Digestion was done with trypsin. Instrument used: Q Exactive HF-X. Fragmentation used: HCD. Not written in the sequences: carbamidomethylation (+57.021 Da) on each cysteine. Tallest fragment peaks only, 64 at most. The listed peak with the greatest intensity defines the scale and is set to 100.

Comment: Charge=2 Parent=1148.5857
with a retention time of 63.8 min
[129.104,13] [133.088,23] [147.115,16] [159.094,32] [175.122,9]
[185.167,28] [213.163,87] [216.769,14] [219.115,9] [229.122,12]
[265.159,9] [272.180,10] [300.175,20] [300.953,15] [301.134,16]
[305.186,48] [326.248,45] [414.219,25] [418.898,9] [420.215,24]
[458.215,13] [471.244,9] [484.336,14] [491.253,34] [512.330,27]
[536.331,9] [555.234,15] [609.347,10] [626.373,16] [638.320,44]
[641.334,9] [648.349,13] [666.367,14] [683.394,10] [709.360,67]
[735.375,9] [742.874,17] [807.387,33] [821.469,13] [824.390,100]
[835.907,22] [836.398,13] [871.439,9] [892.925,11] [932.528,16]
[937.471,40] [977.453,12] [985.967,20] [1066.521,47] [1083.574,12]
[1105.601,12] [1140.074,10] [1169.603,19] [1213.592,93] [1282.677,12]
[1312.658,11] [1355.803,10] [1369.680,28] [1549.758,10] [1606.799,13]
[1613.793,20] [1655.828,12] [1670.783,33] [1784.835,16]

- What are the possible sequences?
  LVIWNGPM(ox)GVFELN(deam)AFADGTK (prob. 0.98)

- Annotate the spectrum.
  824.390 [y8]; 1213.592 [y11]; 213.163 [b2]; 709.360 [y7]; 305.186 [y3]; 1066.521 [y10]; 326.248 [b3]; 638.320 [y6]; 937.471 [y9]; 491.253 [y5]; 1670.783 [y16]; 807.387 [y15 2+]; 159.094 [immonium W]; 185.167 [a2]; 1369.680 [y13]; 512.330 [b4]; 414.219 [int(IWN)]; 420.215 [y4]; 835.907 [y16 2+]; 300.175 [int(IW)]; 985.967 [y18 2+]; 1613.793 [y15]; 301.134 [int(WN)]; 1784.835 [y17]; 626.373 [b5]; 147.115 [y1]; 484.336 [a4]; 666.367 [b6-NH3]; 129.104 [y1-H2O]; 1606.799 [y16-CH4SO]; 229.122 [int(LN(deam))]; 977.453 [y18-NH3 2+]; 1083.574 [b10]; 1312.658 [y12]; 892.925 [y17 2+]; 1140.074 [p-NH3 2+]; 609.347 [b5-NH3]; 272.180 [int(IW-CO)]; 683.394 [b6]; 219.115 [int(AF)]; 471.244 [int(IWNG)]

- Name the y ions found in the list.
  y1, y3, y4, y5, y6, y7, y8, y9, y10, y11, y12, y13, y15, y16, y17 and y18.